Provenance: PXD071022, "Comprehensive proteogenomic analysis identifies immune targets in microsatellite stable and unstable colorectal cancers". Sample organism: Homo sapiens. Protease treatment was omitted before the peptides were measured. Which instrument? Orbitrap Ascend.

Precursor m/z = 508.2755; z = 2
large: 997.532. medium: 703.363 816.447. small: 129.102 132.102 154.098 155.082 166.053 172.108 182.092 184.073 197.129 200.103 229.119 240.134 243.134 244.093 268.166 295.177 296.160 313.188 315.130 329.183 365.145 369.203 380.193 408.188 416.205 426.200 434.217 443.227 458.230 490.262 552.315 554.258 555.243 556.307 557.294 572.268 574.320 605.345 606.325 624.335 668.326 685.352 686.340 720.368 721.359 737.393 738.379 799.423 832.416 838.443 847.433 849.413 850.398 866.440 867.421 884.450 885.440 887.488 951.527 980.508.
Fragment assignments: 132.10 y1 | 574.32 y5 | 703.36 y6 | 816.45 y7 | 887.49 y8 | 200.10 b2 | 313.19 b3 | 884.45 b8 | 243.13 y2-H2O | 556.31 y5-H2O | 557.29 y5-NH3 | 685.35 y6-H2O | 686.34 y6-NH3 | 799.42 y7-NH3 | 182.09 b2-H2O | 295.18 b3-H2O | 296.16 b3-NH3 | 552.32 b5-H2O | 624.34 b6-NH3 | 737.39 b7-H2O | 738.38 b7-NH3 | 369.20 b7-H2O 2+ | 866.44 b8-H2O | 867.42 b8-NH3 | 434.22 b8-NH3 2+ | 172.11 a2 | 244.09 internal NE | 315.13 internal ANE | 329.18 internal EKA | 443.23 internal EKAN
Ranking:
#1 QAIEKANEL, probability 0.99
Modified residues: none; Elemental formula: C43H74N12O16; Calculated mass: 1014.5346 Da; Error: +1.8 ppm; Share of listed intensity explained: 44%; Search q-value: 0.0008; Order not shown by the fragments: K5-E8